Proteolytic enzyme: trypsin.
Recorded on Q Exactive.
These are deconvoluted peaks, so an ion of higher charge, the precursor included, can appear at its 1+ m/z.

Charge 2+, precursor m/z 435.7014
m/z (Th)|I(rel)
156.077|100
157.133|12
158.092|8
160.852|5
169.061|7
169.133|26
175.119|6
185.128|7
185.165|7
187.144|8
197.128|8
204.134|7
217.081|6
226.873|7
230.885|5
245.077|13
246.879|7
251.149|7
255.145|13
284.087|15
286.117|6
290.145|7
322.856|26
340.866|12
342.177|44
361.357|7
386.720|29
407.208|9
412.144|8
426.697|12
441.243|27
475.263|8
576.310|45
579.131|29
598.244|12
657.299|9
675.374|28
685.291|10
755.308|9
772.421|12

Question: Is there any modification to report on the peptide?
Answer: No, there is none to report.

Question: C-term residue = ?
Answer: H, that is, histidine.

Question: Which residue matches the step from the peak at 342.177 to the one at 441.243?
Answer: Spacing 99.066 -> valine (V), residue mass 99.068.

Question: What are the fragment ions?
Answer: 156.077 (y1) | 255.145 (y2) | 342.177 (y3) | 441.243 (y4) | 169.061 (b2-NH3) | 284.087 (b3-NH3) | 412.144 (b4-H2O) | 598.244 (b6-H2O) | 158.092 (a2) | 426.697 (precursor-H2O++)

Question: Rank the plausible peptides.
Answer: QGDEVSVH, probability 0.98

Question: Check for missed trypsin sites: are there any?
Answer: Missed sites: 0.

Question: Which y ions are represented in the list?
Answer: y1, y2, y3 and y4.

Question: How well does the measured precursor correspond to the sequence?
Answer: The expected m/z is 435.7012, making the error +0.4 ppm.

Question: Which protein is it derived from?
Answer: Methylcrotonoyl-CoA carboxylase subunit alpha, mitochondrial (MCCC1, Q96RQ3), residues 422 to 429.